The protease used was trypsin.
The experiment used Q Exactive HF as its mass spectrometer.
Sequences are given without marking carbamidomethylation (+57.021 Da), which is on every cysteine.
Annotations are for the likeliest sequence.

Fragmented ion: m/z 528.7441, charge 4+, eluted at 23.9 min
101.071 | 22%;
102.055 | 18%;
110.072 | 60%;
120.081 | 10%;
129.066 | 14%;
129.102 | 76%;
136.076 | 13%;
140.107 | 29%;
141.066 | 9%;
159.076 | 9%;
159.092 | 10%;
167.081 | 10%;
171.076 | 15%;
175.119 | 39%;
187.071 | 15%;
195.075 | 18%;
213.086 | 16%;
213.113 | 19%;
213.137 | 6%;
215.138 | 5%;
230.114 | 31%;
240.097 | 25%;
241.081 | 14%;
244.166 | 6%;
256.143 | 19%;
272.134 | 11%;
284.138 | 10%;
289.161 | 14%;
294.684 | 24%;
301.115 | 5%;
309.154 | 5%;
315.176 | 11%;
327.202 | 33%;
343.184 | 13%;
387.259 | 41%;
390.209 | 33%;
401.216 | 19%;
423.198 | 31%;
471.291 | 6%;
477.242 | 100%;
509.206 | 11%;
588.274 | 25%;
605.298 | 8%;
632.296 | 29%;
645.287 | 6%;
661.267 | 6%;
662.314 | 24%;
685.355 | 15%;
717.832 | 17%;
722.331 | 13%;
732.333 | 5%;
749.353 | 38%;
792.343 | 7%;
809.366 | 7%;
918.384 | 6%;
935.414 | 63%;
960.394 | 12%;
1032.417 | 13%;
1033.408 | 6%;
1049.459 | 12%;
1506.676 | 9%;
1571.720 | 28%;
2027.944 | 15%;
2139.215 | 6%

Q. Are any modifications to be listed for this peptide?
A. No modification to report.

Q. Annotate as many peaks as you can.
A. 477.242 y4 | 935.414 y9 | 110.072 imm(H) | 175.119 y1 | 749.353 y7 | 390.209 y3 | 230.114 a2 | 1571.720 y15 | 240.097 b2-18 | 588.274 y5-17 | 662.314 y6 | 101.071 a1 | 256.143 int(PW-28) | 102.055 imm(E) | 717.832 y14^2+ | 187.071 int(GE) | 241.081 b2-17 | 289.161 y2 | 1032.417 b9-17 | 960.394 b8-18 | 272.134 y2-17 | 159.092 imm(W) | 284.138 int(PW) | 159.076 int(GE-28) | 605.298 y5 | 645.287 y6-17 | 661.267 b5-17 | 918.384 y9-17 | 301.115 int(GEN) | 732.333 y7-17

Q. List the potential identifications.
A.
1. QEPWHGENAKGESGQSTNR | firm, 99%